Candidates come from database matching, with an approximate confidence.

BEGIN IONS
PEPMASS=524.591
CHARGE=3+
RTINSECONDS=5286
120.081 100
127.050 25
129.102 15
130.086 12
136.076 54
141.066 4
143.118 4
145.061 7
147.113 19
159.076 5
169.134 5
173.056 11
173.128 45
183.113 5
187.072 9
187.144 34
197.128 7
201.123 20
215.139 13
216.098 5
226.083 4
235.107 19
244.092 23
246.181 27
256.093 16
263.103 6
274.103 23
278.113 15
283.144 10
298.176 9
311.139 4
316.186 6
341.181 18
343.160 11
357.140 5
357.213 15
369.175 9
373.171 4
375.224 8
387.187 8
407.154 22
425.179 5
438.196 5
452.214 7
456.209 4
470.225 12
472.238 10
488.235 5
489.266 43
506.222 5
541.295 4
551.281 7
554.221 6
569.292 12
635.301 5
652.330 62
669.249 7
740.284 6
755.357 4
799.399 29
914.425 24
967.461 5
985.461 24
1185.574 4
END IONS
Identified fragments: {"120.081": "imm. F", "129.102": "y1-H2O", "130.086": "y1-NH3", "136.076": "imm. Y", "145.061": "a2", "147.113": "y1", "159.076": "int AD-CO", "173.056": "b2", "173.128": "int TV-CO", "183.113": "int TV-H2O", "187.072": "int AD", "187.144": "int TI-CO", "197.128": "int TI-H2O", "201.123": "int TV", "215.139": "int TI", "216.098": "int NE-CO", "226.083": "int NE-H2O", "235.107": "int DF-CO", "244.092": "int NE", "246.181": "y2", "256.093": "b3-H2O", "263.103": "int DF", "274.103": "b3", "278.113": "int YN", "283.144": "int FY-CO", "298.176": "int TIT-H2O", "311.139": "int FY", "316.186": "int TIT", "343.160": "int NEV", "357.213": "y3-H2O", "369.175": "b4-H2O", "375.224": "y3", "387.187": "b4", "407.154": "int YNE", "425.179": "int FYN", "470.225": "b5-H2O", "472.238": "y4-NH3", "488.235": "b5", "489.266": "y4", "506.222": "int YNEV", "554.221": "int FYNE", "569.292": "b6-H2O", "635.301": "y5-NH3", "652.330": "y5", "755.357": "b8-H2O", "799.399": "y6", "914.425": "y7", "985.461": "y8", "1185.574": "y10"}
Candidate: GDTITVADFYNEVK [0.99]
Modified residues: none
Chemical formula: C70H106N16O25
Theoretical neutral mass: 1570.7515 Da
Explained intensity: 89%
Bonds covered: 12 of 13
Protein: Foldase protein PrsA (prsA, Q8CVC6)
Organism: Streptococcus mutans
Precursor neutral mass: 1570.751 Da

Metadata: The sample comes from Streptococcus mutans serotype C. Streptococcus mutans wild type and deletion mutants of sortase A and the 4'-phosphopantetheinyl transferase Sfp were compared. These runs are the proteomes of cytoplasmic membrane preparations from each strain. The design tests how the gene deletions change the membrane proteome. Conditions of this sample: material: cytoplasmic membrane; medium: Terleckyj defined medium; genotype: srtA deletion. The peptides come from proteins digested with trypsin. Data were collected on Q Exactive HF.